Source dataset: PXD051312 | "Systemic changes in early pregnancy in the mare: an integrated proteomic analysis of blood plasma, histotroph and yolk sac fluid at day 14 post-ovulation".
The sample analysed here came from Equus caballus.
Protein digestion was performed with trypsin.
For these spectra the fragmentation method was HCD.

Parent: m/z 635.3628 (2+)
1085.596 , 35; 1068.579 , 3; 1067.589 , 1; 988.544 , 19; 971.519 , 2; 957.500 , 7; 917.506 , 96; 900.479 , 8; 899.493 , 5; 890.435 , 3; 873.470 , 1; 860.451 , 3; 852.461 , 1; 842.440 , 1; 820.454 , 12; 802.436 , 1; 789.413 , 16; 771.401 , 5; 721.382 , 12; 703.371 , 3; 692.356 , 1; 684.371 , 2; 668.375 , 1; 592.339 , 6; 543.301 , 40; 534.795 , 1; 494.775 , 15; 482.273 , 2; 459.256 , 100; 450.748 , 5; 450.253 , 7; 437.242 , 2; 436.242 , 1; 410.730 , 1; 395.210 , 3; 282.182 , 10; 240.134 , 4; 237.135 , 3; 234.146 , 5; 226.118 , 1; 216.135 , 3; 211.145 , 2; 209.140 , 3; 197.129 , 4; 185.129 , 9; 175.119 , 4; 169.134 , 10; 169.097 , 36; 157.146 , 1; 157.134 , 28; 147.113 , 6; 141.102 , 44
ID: ALPAPVERTTSK
Probability correct: 99%
PTMs: none
Elemental formula: C55H96N16O18
Share of listed intensity explained: 90%
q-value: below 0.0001
Protein match: Immunoglobulin heavy constant mu (IGHM, H9GZQ9)
Location: 334-345
Taxon: Equus caballus
Observed mass: 1268.711 Da
Order not shown by the fragments: A1-L2
What each peak is: 141.102 = int(PA-CO), 147.113 = y1, 157.134 = a2, 169.097 = int(PA), 169.134 = int(PV-CO), 185.129 = b2, 197.129 = int(PV), 211.145 = int(LP), 216.135 = y2-H2O, 234.146 = y2, 282.182 = b3, 410.730 = y7^2, 436.242 = y4, 450.253 = y8-H2O^2, 450.748 = y8-NH3^2, 459.256 = y8^2, 482.273 = int(PVER), 494.775 = y9^2, 543.301 = y10^2, 592.339 = y5, 684.371 = int(PVERTT), 703.371 = y6-H2O, 721.382 = y6, 802.436 = y7-H2O, 820.454 = y7, 899.493 = y8-H2O, 900.479 = y8-NH3, 917.506 = y8, 971.519 = y9-NH3, 988.544 = y9, 1067.589 = y10-H2O, 1068.579 = y10-NH3, 1085.596 = y10